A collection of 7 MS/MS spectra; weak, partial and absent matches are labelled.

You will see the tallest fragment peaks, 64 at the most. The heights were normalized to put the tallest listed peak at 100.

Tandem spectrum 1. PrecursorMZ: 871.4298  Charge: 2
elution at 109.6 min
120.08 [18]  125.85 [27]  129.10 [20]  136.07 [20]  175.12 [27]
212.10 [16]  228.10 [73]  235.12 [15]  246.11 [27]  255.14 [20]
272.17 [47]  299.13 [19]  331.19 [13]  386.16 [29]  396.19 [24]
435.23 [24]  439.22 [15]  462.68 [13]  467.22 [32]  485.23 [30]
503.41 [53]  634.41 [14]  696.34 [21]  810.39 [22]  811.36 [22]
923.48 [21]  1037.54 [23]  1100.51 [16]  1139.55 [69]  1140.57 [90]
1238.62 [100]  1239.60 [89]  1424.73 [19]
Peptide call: SGTASVVCLLNNFYPR selected as M+1, 0.80
Peak annotations:
120.08	imm(F)
136.07	imm(Y)
175.12	y1
228.10	b3-18
246.11	b3
255.14	y2-17
272.17	y2
299.13	b4-18
386.16	b5-18
435.23	y3
485.23	b6-18
696.34	y5
810.39	y6
923.48	y7
1139.55	y9
1238.62	y10
1424.73	y12

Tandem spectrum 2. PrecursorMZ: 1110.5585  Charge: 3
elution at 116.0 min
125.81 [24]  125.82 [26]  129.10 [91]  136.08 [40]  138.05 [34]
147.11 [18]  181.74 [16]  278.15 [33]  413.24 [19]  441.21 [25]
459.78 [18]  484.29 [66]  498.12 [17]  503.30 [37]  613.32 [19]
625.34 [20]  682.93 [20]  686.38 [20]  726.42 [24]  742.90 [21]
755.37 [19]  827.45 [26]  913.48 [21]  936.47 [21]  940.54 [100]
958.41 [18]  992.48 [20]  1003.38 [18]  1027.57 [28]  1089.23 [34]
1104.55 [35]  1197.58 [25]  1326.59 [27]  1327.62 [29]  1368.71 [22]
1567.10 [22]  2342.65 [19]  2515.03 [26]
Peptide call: RVLDELTLSKTDLEM[Oxidation]QIESLNEELAYMK selected as M+2, 0.90
Source protein: Keratin, type I cytoskeletal 13 (KRT13, P13646)
Peak annotations:
129.10	y1-18
136.08	imm(Y)
147.11	y1
278.15	y2
441.21	y3
484.29	b4
625.34	y5
686.38	b12^2+
726.42	b6
827.45	b7
936.47	b16-17^2+
940.54	b8
1027.57	b9
1197.58	y10

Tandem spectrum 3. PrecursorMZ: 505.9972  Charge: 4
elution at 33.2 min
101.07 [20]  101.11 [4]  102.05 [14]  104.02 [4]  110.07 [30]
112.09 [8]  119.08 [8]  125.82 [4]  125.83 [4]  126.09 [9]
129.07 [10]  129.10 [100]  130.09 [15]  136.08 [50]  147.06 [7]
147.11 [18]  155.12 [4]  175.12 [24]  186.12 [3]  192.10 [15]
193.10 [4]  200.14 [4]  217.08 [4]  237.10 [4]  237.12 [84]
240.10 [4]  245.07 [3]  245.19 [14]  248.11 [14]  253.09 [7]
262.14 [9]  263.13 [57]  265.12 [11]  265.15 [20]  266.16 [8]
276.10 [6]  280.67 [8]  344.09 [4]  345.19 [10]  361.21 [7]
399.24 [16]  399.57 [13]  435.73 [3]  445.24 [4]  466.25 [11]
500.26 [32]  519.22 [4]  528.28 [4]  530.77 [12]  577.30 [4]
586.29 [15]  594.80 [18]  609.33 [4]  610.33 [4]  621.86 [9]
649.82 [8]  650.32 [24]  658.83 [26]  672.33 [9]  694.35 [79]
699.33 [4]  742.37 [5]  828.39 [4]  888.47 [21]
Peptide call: TYTC[Propionamide]NVDHKPSNTKVDK, 0.35
Peak annotations:
101.11	imm(K)
110.07	imm(H)
129.10	y1-18
130.09	y1-17
136.08	imm(Y)
147.11	y1
237.12	a2
262.14	y2
265.12	b2
361.21	y3
435.73	y8-18^2+
528.28	int(PSNTK)
586.29	y15^3+
888.47	y8

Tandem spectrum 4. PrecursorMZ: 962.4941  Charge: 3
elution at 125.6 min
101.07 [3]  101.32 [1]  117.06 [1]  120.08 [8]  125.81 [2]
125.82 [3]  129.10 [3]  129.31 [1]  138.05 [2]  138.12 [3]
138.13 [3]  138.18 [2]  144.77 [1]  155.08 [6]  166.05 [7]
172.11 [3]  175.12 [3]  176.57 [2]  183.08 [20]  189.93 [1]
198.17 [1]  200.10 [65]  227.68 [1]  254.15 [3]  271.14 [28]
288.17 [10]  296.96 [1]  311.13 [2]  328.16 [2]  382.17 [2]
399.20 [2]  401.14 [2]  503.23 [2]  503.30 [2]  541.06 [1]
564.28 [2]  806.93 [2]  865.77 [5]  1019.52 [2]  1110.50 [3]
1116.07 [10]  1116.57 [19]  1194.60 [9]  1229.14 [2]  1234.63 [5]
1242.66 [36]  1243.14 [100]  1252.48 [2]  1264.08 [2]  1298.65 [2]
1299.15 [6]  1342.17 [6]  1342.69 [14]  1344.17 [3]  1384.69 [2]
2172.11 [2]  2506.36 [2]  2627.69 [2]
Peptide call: none found

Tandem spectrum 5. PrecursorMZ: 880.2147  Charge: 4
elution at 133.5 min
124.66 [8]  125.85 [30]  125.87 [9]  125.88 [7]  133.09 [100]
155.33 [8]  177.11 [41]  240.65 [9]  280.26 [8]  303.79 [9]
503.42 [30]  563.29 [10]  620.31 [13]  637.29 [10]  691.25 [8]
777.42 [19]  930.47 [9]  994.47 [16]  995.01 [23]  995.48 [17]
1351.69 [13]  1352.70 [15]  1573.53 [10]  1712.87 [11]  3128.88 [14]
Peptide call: SGN[Deamidated]TFRPEVHLLPPPSEELALNELVTLTCLAR, 0.40 or SGNTFRPEVHLLPPPSEELALNELVTLTCLAR selected as M+1, 0.05
The 1 Da shift has two readings: isotope or deamidation.
Peak annotations (first sequence):
563.29	y5
620.31	b11^2+
777.42	y7
930.47	b17^2+
1352.70	b12
1712.87	b16-18

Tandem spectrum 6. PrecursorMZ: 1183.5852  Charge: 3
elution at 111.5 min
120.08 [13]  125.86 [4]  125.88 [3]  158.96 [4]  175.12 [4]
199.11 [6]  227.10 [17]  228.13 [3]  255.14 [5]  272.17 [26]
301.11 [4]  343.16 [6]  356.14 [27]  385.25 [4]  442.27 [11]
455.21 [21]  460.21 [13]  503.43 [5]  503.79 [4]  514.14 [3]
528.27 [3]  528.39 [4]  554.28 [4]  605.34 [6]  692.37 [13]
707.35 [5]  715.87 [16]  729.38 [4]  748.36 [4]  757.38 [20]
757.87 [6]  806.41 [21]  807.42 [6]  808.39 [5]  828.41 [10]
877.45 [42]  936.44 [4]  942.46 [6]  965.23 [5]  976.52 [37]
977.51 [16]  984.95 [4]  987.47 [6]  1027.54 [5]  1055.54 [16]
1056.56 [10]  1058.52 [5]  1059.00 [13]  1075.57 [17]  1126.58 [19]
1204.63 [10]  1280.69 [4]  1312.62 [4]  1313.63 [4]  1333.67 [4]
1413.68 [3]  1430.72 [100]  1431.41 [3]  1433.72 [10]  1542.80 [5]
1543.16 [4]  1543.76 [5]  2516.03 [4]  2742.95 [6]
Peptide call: EPLDDGGSVITNYVVERRDVASAQWSPLSATSK selected as M+1, 0.40 or EPLDDGGSVITN[Deamidated]YVVERRDVASAQWSPLSATSK, 0.15
The 1 Da shift has two readings: isotope or deamidation.
Peak annotations (first sequence):
199.11	a2
227.10	b2
455.21	b4
976.52	y9
1058.52	b19^2+
1333.67	y13

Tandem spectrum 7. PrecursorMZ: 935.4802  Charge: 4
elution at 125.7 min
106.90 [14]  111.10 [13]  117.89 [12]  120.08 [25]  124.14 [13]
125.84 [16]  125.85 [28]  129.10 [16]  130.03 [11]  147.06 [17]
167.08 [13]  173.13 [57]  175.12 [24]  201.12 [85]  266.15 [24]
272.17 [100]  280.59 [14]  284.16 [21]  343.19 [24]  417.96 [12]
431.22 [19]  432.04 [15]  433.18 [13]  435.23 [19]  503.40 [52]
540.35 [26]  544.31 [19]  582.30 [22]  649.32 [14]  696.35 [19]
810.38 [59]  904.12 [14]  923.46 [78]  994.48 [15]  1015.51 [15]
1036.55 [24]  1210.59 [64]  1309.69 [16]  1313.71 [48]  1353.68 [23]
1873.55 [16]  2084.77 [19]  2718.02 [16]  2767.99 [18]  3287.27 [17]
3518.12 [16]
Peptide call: TVAAPSVFIFPPSDEQLKSGTASVVC[Propionamide]LLNNFYPR, 0.40
Peak annotations:
120.08	imm(F)
173.13	a2
175.12	y1
201.12	b2
266.15	int(PSV-18)
272.17	y2
284.16	int(PSV)
343.19	b4
431.22	int(PSVF)
435.23	y3
544.31	int(PSVFI)
582.30	y4
696.35	y5
810.38	y6
923.46	y7
1036.55	y8
1210.59	y9
1353.68	y24^2+

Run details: Species in the dataset: Mycobacterium tuberculosis and Homo sapiens. Proteomic survey of sputum and blood plasma from people with active tuberculosis, latent tuberculosis and healthy individuals, aiming to find biomarkers that distinguish infection outcomes. The protein sample was treated with trypsin for digestion. Spectra from Q Exactive, fragmentation method HCD.